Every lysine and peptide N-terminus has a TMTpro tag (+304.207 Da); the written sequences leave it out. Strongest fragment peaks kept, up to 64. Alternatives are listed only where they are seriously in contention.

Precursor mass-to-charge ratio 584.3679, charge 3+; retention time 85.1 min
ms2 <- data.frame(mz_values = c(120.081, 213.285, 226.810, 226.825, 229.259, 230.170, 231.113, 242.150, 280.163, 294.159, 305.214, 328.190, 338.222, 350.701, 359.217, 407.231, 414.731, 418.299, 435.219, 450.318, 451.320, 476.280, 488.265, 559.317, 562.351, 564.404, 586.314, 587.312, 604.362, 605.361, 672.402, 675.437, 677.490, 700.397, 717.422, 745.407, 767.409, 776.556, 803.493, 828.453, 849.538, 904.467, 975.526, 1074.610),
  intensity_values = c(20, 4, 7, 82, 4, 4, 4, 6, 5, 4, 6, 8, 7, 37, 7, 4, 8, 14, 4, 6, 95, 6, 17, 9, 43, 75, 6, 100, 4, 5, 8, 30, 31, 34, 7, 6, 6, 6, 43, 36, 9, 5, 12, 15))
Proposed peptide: ISGLQVGDLLK (0.99)
PTMs: only the fixed ones
Formula: C67[13C]14H141N15[15N]4O22
Calculated mass: 1750.0850 Da
Error: -1.8 ppm
Explained intensity: 43%
Bonds covered: 8 of 10
Species: Bdellovibrio bacteriovorus
Order not shown by the fragments: S2-G3, G7-D8
Fragment ions: [(242.150, "int LQ"), (305.214, "tag ion"), (418.299, "b1"), (451.320, "y1"), (562.351, "b3"), (564.404, "y2"), (675.437, "b4"), (677.490, "y3"), (803.493, "b5"), (849.538, "y5"), (1074.610, "b8")]

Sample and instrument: Sample from Bdellovibrio bacteriovorus HD100. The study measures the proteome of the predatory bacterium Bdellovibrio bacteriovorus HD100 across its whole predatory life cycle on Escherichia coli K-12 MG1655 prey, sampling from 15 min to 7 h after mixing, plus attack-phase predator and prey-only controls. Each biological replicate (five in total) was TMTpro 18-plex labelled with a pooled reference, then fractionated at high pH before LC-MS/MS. Conditions of this sample: strain: HD100 and K-12 MG1655; material: cell pellet; genotype: wild type; medium: Ca/HEPES buffer. Enzyme: trypsin. What were the spectra measured on? Orbitrap Fusion Lumos.